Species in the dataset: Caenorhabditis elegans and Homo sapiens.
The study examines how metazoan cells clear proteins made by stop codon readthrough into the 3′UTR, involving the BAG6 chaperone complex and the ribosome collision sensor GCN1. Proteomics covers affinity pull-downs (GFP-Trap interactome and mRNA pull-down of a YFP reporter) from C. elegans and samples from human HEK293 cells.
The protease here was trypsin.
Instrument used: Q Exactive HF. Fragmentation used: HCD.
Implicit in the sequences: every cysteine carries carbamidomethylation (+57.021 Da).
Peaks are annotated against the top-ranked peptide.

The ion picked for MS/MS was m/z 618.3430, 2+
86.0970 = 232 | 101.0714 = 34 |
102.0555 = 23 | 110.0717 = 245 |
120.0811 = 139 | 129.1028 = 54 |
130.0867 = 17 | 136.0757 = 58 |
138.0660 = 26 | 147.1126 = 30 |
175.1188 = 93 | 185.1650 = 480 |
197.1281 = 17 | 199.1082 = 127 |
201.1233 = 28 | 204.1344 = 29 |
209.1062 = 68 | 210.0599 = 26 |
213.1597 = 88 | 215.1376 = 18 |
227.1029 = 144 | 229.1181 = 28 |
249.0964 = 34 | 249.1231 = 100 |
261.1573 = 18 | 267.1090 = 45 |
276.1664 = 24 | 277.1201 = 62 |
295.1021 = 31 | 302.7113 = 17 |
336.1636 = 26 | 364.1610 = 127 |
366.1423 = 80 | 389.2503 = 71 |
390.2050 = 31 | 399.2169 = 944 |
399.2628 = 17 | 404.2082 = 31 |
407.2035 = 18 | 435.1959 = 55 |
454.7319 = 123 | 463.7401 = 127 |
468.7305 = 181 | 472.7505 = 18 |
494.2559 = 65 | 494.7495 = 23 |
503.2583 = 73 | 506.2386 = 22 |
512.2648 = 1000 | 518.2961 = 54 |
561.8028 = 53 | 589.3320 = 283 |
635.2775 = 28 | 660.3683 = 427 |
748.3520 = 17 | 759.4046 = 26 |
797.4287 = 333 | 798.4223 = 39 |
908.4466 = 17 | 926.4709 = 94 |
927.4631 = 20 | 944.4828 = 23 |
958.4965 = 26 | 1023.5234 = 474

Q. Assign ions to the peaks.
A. 175.1188: y1 +R | 276.1664: y2 +T | 389.2503: y3 +L | 518.2961: y4 +E | 589.3320: y5 +A | 660.3683: y6 +A | 797.4287: y7 +H | 399.2169: y7^2+ | 926.4709: y8 +E | 463.7401: y8^2+ | 1023.5234: y9 +P | 512.2648: y9^2+ | 561.8028: y10^2+ +V | 213.1597: b2 +LV | 454.7319: y8-H2O^2+ | 503.2583: y9-H2O^2+ | 185.1650: a2 | 197.1281: int(VP) | 199.1082: int(PE-CO) | 215.1376: int(LT) | 227.1029: int(PE) | 249.0964: int(EH-H2O) | 267.1090: int(EH) | 364.1610: int(PEH) | 435.1959: int(PEHA) | 506.2386: int(PEHAA) | 635.2775: int(PEHAAE) | 86.0970: Imm-L/I | 102.0555: Imm-E | 110.0717: Imm-H

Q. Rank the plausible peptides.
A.
- LVPEHAAELTR, very strong

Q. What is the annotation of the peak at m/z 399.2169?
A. m/z 399.2169 is labelled y7^2+, which refers to the last 7 residues (HAAELTR), charge 2+.